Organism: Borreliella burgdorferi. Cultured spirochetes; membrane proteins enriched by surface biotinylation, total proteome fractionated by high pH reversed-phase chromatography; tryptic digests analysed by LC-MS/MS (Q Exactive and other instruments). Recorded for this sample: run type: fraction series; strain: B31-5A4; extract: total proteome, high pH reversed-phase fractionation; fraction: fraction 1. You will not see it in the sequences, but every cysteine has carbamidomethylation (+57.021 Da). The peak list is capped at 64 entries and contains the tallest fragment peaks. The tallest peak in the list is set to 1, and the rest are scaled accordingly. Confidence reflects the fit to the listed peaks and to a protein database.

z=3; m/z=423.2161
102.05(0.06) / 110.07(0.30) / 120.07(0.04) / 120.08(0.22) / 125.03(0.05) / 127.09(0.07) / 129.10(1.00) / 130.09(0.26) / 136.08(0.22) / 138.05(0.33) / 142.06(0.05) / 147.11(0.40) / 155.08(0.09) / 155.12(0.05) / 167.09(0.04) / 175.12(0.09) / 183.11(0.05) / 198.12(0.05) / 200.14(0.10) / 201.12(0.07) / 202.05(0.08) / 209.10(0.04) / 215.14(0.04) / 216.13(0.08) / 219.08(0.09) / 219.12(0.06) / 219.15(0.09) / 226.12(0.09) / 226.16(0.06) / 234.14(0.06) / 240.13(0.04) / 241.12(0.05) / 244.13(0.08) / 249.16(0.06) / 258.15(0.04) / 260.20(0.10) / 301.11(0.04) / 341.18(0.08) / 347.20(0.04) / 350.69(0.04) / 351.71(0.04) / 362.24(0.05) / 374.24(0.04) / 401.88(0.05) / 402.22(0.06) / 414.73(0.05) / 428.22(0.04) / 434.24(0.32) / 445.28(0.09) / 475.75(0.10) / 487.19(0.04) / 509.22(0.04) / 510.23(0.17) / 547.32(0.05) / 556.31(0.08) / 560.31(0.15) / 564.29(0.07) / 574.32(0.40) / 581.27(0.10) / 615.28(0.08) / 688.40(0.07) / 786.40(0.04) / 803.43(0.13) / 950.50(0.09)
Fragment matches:
- y1, 147.11
- y2, 260.20
- y3, 374.24
- y4, 445.28
- y5, 560.31
- y6, 688.40
- y7, 803.43
- y7^2, 402.22
- y8, 950.50
- y8^2, 475.75
- b2, 219.08
- y1-H2O, 129.10
- y1-NH3, 130.09
- y7-NH3, 786.40
- b2-CH4SO, 155.08
- precursor-CH4SO^3, 401.88
- internal-N(+0.98)AN, 301.11
- imm F, 120.08
Best hit: AM(+15.99)VFDKN(+0.98)ANIK, 0.98
Modified residues: oxidation on M2 and deamidation on N7
Theoretical neutral mass: 1266.6278 Da
Precursor error: -1.1 ppm
Precursor neutral mass: 1266.626 Da
Residues the ladder does not order: A1-M2